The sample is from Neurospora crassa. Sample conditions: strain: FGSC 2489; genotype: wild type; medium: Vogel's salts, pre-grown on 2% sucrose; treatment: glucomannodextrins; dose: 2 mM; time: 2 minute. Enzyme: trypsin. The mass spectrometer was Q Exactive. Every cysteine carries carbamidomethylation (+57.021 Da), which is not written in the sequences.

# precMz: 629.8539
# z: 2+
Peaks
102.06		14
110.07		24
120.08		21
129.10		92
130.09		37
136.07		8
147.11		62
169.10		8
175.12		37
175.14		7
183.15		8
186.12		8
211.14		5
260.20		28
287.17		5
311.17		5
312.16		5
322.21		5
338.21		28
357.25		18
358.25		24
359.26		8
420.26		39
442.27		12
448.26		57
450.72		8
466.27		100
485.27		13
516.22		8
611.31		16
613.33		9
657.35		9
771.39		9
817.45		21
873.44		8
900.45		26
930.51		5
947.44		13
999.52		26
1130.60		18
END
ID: KGE(+14.02)LSQNEVIK
Assignment confidence: fairly confident, 90%
Modifications: methylation on E3 | Theoretical neutral mass: 1257.6929 Da | Backbone bonds with an ion: 9 of 10 | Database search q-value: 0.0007 | Measured neutral mass: 1257.693 Da | Residues the ladder does not order: S5-Q6
Fragment matches: 102.06: imm E; 129.10: y1-H2O; 130.09: y1-NH3; 147.11: y1; 169.10: b2-NH3; 186.12: b2; 260.20: y2; 311.17: b3-H2O; 312.16: b3-NH3; 359.26: y3; 442.27: b4; 450.72: b8^2; 657.35: b6; 771.39: b7; 817.45: y7; 900.45: b8; 930.51: y8; 999.52: b9; 1130.60: y10